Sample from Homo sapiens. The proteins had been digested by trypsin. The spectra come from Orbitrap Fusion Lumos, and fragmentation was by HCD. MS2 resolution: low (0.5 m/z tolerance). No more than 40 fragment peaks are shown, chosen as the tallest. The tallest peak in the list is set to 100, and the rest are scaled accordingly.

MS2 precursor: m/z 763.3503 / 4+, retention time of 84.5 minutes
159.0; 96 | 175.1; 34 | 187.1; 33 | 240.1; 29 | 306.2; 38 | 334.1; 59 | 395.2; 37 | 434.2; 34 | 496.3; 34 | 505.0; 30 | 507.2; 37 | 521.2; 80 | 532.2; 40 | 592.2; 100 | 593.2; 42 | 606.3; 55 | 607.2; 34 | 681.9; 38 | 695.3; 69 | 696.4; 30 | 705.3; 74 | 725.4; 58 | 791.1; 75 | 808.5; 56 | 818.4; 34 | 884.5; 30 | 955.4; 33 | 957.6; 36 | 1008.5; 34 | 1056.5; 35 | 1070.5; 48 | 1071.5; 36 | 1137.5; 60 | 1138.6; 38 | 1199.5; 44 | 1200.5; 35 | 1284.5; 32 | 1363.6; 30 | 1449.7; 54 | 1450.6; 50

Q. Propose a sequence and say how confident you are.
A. LQHQVTEDGEFWMSYEDFIYHFTK
Est. probability: 99%

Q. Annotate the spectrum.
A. 159.0 imm W | 395.2 y3 | 507.2 b4 | 532.2 y4 | 606.3 b5 | 681.9 y15 3+ or y10 2+ | 695.3 y5 | 696.4 y5 M+1 | 725.4 y11 2+ | 791.1 y12 2+ | 808.5 y6 | 818.4 b7-H2O | 955.4 y7 | 957.6 y14 2+ | 1008.5 b9 | 1070.5 y8 | 1071.5 y8 M+1 | 1137.5 b10 | 1138.6 b10 M+1 | 1199.5 y9 | 1200.5 y9 M+1 | 1284.5 b11 | 1449.7 y11 | 1450.6 y11 M+1

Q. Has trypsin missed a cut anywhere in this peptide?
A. No missed sites.

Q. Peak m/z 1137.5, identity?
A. Ion: b10. m/z: 1137.5. Corresponds to the first 10 residues (LQHQVTEDGE), charge 1+.